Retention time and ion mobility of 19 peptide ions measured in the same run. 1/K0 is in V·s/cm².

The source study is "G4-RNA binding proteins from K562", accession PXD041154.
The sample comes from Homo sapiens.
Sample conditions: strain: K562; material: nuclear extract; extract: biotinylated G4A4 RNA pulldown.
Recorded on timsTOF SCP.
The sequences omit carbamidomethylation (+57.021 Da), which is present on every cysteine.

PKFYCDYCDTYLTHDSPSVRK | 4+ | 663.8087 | 20.8 min | 0.882
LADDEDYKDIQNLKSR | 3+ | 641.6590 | 18.7 min | 0.898
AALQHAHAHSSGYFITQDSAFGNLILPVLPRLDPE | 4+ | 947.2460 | 41.4 min | 0.945
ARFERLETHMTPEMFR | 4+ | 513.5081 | 22.6 min | 0.830
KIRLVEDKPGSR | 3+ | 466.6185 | 9.0 min | 0.768
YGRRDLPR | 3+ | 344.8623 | 9.4 min | 0.660
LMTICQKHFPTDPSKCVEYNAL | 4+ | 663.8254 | 25.9 min | 0.770
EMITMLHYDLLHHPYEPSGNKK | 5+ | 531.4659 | 26.0 min | 0.785
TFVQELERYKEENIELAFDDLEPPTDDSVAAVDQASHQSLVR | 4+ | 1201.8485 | 41.9 min | 1.045
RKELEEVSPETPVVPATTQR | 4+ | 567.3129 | 17.5 min | 0.879
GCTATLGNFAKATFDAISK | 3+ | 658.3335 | 37.3 min | 0.842
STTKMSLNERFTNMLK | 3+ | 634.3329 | 24.6 min | 0.874
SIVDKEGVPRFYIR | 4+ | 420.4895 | 23.8 min | 0.758
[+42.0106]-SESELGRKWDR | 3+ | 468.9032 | 17.8 min | 0.743
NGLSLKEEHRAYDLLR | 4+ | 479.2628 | 21.0 min | 0.796
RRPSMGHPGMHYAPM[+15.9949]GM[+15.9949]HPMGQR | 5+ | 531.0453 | 10.9 min | 0.865
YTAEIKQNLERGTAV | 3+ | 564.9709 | 18.9 min | 0.815
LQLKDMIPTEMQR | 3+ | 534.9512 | 30.5 min | 0.780
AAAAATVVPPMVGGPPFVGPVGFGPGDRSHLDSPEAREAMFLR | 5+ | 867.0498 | 36.8 min | 1.089